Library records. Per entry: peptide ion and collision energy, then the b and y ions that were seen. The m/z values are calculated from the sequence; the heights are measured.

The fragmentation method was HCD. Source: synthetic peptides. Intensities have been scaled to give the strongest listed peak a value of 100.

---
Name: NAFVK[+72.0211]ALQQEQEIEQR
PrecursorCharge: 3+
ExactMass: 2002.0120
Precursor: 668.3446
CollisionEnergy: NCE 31
data:
  175.119: 100  # y1
  186.087: 40  # b2
  273.156: 4  # y4^2
  303.178: 36  # y2
  333.156: 45  # b3
  352.192: 8  # b6^2
  401.706: 2  # y6^2
  432.220: 73  # y3
  432.224: 73  # b4
  545.304: 36  # y4
  601.314: 9  # b10^2
  632.340: 25  # b5
  665.344: 8  # b11^2
  674.347: 48  # y5
  686.347: 13  # y11^2
  703.377: 22  # b6
  786.405: 12  # y12^2
  786.407: 12  # b13^2
  802.405: 90  # y6
  816.461: 6  # b7
  931.448: 36  # y7
  944.520: 2  # b8
  944.992: 5  # y15^2
  1059.506: 33  # y8
  1187.565: 11  # y9
  1201.621: 5  # b10
  1300.649: 8  # y10
  1371.686: 2  # y11

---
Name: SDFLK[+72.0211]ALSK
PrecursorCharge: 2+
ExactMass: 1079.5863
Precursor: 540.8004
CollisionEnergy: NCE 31
data:
  147.113: 40  # y1
  203.066: 46  # b2
  234.145: 33  # y2
  309.695: 1  # y5^2
  332.171: 5  # b5^2
  347.229: 26  # y3
  350.135: 33  # b3
  366.237: 5  # y6^2
  418.266: 43  # y4
  439.771: 29  # y7^2
  463.219: 5  # b4
  497.284: 4  # y8^2
  618.382: 100  # y5
  663.335: 3  # b5
  731.466: 57  # y6
  734.372: 3  # b6
  847.456: 2  # b7
  878.535: 37  # y7
  934.488: 2  # b8
  993.562: 2  # y8

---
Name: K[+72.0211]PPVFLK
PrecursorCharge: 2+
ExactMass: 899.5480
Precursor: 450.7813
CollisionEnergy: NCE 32
data:
  147.113: 45  # y1
  247.652: 1  # b4^2
  260.197: 16  # y2
  298.176: 21  # b2
  302.197: 6  # y5^2
  350.723: 45  # y6^2
  395.229: 5  # b3
  407.265: 17  # y3
  494.297: 10  # b4
  506.334: 3  # y4
  603.386: 89  # y5
  641.366: 17  # b5
  700.439: 100  # y6
  754.450: 8  # b6

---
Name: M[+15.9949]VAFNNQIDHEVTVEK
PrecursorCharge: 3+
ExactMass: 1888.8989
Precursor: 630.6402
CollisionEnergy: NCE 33
data:
  147.113: 100  # y1
  247.111: 84  # b2
  276.155: 64  # y2
  318.148: 71  # b3
  375.224: 44  # y3
  421.224: 16  # y7^2
  476.271: 51  # y4
  575.340: 22  # y5
  599.309: 9  # y10^2
  656.331: 10  # y11^2
  713.352: 41  # y12^2
  786.886: 30  # y13^2
  822.405: 81  # y14^2
  841.441: 27  # y7
  871.939: 8  # y15^2
  956.468: 68  # y8
  1069.552: 30  # y9
  1197.611: 11  # y10
  1311.654: 12  # y11
  1425.697: 6  # y12

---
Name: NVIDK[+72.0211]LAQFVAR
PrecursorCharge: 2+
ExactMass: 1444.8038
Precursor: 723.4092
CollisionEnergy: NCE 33
data:
  175.119: 15  # y1
  214.119: 72  # b2
  246.156: 16  # y2
  327.203: 16  # b3
  345.224: 10  # y3
  442.230: 5  # b4
  492.293: 19  # y4
  502.798: 2  # y8^2
  560.311: 1  # y9^2
  616.854: 1  # y10^2
  620.352: 25  # y5
  642.346: 6  # b5
  691.389: 79  # y6
  755.430: 3  # b6
  804.473: 56  # y7
  826.467: 1  # b7
  1004.589: 38  # y8
  1101.594: 3  # b9
  1119.616: 100  # y9
  1232.700: 76  # y10